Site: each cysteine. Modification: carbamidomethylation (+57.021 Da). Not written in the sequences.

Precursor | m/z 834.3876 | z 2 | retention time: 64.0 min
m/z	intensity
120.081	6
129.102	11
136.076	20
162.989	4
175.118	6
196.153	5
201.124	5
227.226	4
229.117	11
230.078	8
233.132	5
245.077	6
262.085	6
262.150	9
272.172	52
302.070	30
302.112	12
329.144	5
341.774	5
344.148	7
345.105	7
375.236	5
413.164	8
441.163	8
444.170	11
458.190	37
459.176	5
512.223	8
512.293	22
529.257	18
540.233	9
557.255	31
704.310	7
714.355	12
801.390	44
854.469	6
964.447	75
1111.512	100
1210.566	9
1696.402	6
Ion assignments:
- 175.118: y1 +R
- 262.150: y2 +S
- 375.236: y3 +L
- 512.293: y4 +H
- 714.355: y6 +SD
- 801.390: y7 +S
- 964.447: y8 +Y
- 1111.512: y9 +F
- 1210.566: y10 +V
- 229.117: b2 +LD
- 344.148: b3 +D
- 458.190: b4 +N
- 557.255: b5 +V
- 441.163: b4-NH3
- 540.233: b5-NH3
- 201.124: a2
- 529.257: a5
- 230.078: int(DN)
- 329.144: int(DNV)
- 345.105: int(DDN)
- 444.170: int(DDNV)
- 120.081: imm. F
- 136.076: imm. Y
Ranked matches: {"LDDNVFYSSDHLSR": "99%"}
Modifications: none
Precursor mass error: +1.2 ppm
Matched intensity: 72%
Bonds covered: 11 of 13
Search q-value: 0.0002
Species: Arabidopsis thaliana

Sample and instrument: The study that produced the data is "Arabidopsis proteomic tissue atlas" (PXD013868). Species sampled: Arabidopsis thaliana. Conditions of this sample: strain: Columbia-0; genotype: wild type. The proteins underwent trypsin digestion. For these measurements the instrument was Q Exactive HF and fragmentation was done by HCD.